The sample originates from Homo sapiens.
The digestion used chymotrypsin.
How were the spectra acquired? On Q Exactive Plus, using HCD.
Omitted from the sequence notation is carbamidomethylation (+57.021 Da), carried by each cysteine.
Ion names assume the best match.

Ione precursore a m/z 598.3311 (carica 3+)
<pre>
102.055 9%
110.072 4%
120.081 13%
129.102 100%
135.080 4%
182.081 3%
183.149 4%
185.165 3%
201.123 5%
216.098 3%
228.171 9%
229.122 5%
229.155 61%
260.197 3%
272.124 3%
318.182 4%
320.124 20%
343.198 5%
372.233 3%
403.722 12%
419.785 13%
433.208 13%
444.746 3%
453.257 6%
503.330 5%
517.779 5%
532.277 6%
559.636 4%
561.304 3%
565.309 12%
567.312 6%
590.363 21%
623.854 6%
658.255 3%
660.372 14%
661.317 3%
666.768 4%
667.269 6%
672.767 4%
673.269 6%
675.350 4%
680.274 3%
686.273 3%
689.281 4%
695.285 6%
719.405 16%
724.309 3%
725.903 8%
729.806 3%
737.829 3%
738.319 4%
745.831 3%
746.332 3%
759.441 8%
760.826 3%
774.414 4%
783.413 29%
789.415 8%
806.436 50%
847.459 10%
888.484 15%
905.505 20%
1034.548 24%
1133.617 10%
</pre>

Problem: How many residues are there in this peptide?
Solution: A total of 16 residues.

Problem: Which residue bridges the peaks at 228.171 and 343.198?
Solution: For a gap of 115.027, the match is aspartate (D), with residue mass 115.027.

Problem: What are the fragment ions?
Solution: 102.055 = Imm-E, 120.081 = Imm-F, 228.171 = b2, 260.197 = y2, 318.182 = int. GFL, 320.124 = int. DGF, 343.198 = b3, 372.233 = int. SRK, 403.722 = y7^2, 433.208 = int. DGFL, 444.746 = b8^2, 453.257 = y8^2, 503.330 = y4, 517.779 = y9^2, 565.309 = y15^3, 567.312 = y10^2, 590.363 = y5, 623.854 = y11^2, 660.372 = b6, 719.405 = y6, 725.903 = y13^2, 759.441 = b7, 774.414 = y14-H2O^2, 783.413 = y14^2, 789.415 = y7-NH3, 806.436 = y7, 847.459 = y15^2, 888.484 = b8, 905.505 = y8, 1034.548 = y9, 1133.617 = y10

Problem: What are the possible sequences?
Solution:
- VKDGFLVEVSESSRKL (very high, 99%)